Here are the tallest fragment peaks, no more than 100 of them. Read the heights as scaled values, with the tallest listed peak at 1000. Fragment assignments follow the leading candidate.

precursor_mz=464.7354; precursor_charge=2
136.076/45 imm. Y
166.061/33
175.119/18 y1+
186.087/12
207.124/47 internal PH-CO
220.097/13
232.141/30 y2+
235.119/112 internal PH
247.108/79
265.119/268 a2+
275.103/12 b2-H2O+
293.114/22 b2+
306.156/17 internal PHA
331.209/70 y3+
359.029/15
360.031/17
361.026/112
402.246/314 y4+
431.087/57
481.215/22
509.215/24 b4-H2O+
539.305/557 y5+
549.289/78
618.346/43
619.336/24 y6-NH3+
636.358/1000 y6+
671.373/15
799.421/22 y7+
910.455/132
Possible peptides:
- EYPHAVGR, very high
Modifications: none
Elemental formula: C41H61N13O12
Calculated monoisotopic mass: 927.4563 Da
Precursor mass error: -0.0 ppm
Matched intensity: 80%
Observed mass: 927.456 Da
Residues the ladder does not order: none

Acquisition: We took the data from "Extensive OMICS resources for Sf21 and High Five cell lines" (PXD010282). The study's record names Spodoptera frugiperda and Trichoplusia ni. Sample conditions: strain: High Five; material: cells; extract: tryptic peptides, high pH reversed-phase prefractionated; method: MaxQuant Andromeda peak list, HCD FTMS. The digesting enzyme was trypsin. Note that fragments of known charge are reported as if singly charged.